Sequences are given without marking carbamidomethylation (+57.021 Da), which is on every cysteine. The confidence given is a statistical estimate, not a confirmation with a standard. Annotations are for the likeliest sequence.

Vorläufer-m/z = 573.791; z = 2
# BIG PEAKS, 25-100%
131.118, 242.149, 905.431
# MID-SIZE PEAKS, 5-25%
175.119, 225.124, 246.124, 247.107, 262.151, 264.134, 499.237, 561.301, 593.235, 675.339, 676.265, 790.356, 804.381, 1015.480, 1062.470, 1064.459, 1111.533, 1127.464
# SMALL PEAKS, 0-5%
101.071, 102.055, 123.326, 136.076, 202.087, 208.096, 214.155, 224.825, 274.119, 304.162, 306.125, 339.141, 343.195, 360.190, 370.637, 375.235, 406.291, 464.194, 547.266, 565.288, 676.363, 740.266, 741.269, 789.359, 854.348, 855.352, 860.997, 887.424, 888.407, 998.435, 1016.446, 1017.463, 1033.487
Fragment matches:
ion	m/z
Imm-Q	101.071
Imm-E	102.055
y1	175.119
a2	214.155
b2-NH3	225.124
b2	242.149
y2	262.151
b3	343.195
y3	375.235
y5	561.301
y6	675.339
y7	804.381
y8-H2O	887.424
y8-NH3	888.407
y8	905.431
y9-H2O	1015.480
y9	1033.487
Peptide call: LQTENGELSR, firm
Chemical formula: C46H79N15O19 | Matched intensity: 55% | Bonds covered: 8 of 9 | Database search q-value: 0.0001 | Observed mass: 1145.567 Da

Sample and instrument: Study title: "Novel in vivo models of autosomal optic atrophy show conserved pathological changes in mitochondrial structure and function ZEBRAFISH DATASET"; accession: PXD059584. The biological material was derived from Danio rerio. For digestion, trypsin was used. Source instrument: Q Exactive. Where isotope peaks gave a fragment's charge, it was converted to its singly charged m/z.